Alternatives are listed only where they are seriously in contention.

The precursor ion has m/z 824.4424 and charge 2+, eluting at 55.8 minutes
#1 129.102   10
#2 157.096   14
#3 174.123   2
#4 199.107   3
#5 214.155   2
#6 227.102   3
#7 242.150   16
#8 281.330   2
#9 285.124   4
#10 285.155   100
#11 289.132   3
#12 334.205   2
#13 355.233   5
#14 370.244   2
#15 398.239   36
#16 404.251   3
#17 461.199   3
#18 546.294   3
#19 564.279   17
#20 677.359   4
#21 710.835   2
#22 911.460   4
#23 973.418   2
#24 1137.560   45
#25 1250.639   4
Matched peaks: 129.102 [a1]; 157.096 [b1]; 199.107 [int. PE-CO]; 214.155 [int. QL-CO]; 227.102 [int. PE]; 242.150 [int. QL]; 285.155 [b2]; 289.132 [int. C[+57.0215]K]; 355.233 [int. QLL]; 370.244 [a3]; 398.239 [b3]; 404.251 [y3]; 461.199 [int. PESF]; 564.279 [y4]; 677.359 [y5]; 911.460 [y7]; 1137.560 [y9]; 1250.639 [y10]
Proposed peptides: {"[+43.0058]-LQLLPESFIC[+57.0215]KEK": 0.99}
Formula: C74H122N18O22S
Mass error: +0.0 ppm
Share of listed intensity explained: 94%
Backbone bonds with an ion: 8 of 12
Protein's organism: Homo sapiens
Measured neutral mass: 1646.870 Da
Order taken from the database: P5-E6, S7-F8, K11-K13

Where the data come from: The specimen is from Homo sapiens. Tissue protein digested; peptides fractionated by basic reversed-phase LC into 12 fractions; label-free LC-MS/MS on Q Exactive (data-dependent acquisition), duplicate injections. Sample conditions: material: lung tissue; clinical group: adjacent non-tumor lung; method: label-free LC-MS/MS, Q Exactive, basic reversed-phase fractionation; fraction: bRPLC fraction 09. The proteins underwent trypsin digestion. Fragmentation: HCD.